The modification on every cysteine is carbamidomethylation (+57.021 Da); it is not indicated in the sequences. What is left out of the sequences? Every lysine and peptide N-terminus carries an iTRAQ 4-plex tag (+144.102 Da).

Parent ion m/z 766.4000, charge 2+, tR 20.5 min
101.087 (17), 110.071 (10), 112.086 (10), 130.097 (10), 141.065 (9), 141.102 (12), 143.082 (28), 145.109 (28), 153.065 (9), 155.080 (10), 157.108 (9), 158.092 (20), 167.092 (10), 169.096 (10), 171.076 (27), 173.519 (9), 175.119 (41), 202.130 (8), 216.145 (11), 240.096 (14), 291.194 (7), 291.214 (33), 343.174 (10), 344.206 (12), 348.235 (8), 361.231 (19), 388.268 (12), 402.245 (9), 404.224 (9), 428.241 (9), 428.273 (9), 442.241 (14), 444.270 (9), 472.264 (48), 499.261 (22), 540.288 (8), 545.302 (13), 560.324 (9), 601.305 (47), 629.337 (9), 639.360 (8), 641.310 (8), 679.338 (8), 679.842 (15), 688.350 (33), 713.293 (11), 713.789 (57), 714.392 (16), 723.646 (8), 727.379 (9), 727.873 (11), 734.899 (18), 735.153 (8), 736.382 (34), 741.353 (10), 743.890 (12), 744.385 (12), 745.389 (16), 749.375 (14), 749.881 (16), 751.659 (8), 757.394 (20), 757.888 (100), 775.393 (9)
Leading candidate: AQQELEEQTRR - secure
Calculated mass: 1530.7872 Da
Precursor error: -1.2 ppm
Intensity explained: 36%
Bond coverage: 7 of 10
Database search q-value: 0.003
From protein: Moesin (MSN, P26038)
Taxon: Homo sapiens
Precursor neutral mass: 1530.785 Da
Labelled peaks:
175.119 y1 +R
560.324 y4 +QTR
216.145 b1 +A
344.206 b2 +Q
472.264 b3 +Q
601.305 b4 +E
714.392 b5 +L
679.338 b10++
157.108 y1-H2O
158.092 y1-NH3
444.270 a3
757.394 parent-H2O++
757.888 parent-NH3++
112.086 R-NH3 immonium
145.109 cleaved tag

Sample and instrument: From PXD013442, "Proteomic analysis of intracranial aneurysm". Sample source (organism): Homo sapiens. The sample: material: brain vessel tissue; groups in itraq mix: control and three intracranial aneurysm subgroups (pooled). The proteins had been digested by trypsin. Instrument: LTQ Orbitrap; fragmentation: HCD.